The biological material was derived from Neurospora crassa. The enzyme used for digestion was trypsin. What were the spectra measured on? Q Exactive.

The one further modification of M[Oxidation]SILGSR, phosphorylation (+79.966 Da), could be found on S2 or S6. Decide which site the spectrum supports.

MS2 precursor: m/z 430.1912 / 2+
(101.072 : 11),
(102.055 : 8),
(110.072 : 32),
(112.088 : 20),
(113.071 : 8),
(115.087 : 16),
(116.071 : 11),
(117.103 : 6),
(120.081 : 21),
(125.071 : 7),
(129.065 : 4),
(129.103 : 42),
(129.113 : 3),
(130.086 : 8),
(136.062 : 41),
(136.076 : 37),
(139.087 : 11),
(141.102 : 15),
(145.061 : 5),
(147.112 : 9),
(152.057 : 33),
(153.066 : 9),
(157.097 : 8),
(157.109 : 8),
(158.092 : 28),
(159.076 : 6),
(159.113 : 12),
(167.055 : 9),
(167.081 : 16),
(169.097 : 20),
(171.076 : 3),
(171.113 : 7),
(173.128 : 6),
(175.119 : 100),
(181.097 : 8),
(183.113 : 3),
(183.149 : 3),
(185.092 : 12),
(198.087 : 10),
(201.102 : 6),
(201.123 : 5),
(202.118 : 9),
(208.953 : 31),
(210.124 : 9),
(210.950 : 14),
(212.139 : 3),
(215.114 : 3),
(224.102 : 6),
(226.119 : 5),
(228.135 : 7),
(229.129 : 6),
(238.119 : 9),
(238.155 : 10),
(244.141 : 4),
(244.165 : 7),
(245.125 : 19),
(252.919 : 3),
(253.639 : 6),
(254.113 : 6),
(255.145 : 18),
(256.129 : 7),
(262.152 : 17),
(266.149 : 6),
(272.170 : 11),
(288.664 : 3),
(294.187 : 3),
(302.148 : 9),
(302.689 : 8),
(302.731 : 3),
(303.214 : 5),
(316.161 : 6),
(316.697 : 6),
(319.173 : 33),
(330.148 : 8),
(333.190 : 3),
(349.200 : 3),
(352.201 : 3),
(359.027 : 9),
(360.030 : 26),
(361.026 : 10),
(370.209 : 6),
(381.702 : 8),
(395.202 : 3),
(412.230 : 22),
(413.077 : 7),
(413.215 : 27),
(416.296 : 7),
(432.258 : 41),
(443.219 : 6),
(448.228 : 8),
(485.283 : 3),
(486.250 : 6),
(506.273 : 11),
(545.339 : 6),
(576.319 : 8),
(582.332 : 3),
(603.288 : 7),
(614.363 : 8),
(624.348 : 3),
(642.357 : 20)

Checked against y2 at 262.152, y3 at 319.173 and y4 at 432.258: S2 fits, no fit for S6. S2 is the modified position, so the peptide reads M[Oxidation]S[Phospho]ILGSR.

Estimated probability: 0.99
Ions assigned: y1 175.12 | y2 262.15 | y3 319.17 | y4 432.26 | y5 545.34 | y1-H2O 157.11 | y1-NH3 158.09 | y2-H2O 244.14 | y2-NH3 245.13 | y3-NH3 302.15 | y6-H3PO4 614.36 | b3-H3PO4 330.15 | imm(R-NH3) 112.09 | imm(R) 129.11